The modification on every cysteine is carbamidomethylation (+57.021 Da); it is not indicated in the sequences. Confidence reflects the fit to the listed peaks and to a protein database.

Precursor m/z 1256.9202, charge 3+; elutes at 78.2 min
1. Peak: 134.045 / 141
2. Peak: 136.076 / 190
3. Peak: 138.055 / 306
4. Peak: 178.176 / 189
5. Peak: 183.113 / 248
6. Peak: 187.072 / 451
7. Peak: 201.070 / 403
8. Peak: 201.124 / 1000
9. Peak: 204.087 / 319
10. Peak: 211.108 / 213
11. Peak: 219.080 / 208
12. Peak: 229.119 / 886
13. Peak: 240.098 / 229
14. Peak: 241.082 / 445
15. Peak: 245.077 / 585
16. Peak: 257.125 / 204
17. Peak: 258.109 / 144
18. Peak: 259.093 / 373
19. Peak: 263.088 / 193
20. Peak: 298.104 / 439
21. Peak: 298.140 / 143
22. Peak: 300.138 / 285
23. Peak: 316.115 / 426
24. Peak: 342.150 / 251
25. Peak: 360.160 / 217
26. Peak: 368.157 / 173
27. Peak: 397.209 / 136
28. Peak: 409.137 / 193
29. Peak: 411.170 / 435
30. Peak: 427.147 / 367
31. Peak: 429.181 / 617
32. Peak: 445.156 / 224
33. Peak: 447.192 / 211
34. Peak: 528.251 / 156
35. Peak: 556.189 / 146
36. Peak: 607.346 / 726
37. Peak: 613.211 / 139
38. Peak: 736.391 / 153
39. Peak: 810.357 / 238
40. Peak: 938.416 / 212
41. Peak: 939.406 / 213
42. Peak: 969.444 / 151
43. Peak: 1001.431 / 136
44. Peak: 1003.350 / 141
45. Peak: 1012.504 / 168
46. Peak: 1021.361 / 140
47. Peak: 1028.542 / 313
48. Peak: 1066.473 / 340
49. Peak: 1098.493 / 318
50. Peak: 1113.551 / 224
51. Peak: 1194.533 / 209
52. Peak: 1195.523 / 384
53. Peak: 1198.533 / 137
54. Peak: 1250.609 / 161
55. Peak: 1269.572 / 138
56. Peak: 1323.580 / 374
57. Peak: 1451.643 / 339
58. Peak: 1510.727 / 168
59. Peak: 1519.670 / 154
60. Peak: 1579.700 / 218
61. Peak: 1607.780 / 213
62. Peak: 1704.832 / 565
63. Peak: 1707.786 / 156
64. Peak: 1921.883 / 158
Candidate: EVMSVSYASTNLEWLHGCPPPYHTFEEPTYVK, 90%
Mods: only the fixed ones; Theoretical neutral mass: 3767.7276 Da; Explained intensity: 35%; Bonds covered: 12 of 31; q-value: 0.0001; Precursor neutral mass: 3767.739 Da; Order not shown by the fragments: E1-V2, V5-H16, G17-C18, P21-Y22, F25-E26, P28-K32
Matched peaks:
ion	m/z
imm(Y)	136.076
a2	201.124
b2-H2O	211.108
b2	229.119
b3-H2O	342.150
b3	360.160
b4-H2O	429.181
b4	447.192
b5-H2O	528.251
y5	607.346
y6	736.391
y8	1012.504
y9	1113.551
y10	1250.609
y12	1510.727
y13	1607.780
y14	1704.832
y16	1921.883
Probable co-eluting peptide: AACEQLHQQQQQQQEETTAATLLLQGEEEGEED/3 at m/z 1257.23, with y1 134.045, y2 263.088, b7 810.357, b8 938.416, y9 1021.361, b9 1066.473, b10 1194.533

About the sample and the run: Sample details: organism: Mus musculus; material: brain; treatment: hexosaminidase. The digest was prepared with trypsin. The peptide ions were fragmented by HCD; the mass spectrometer was Orbitrap Fusion Lumos.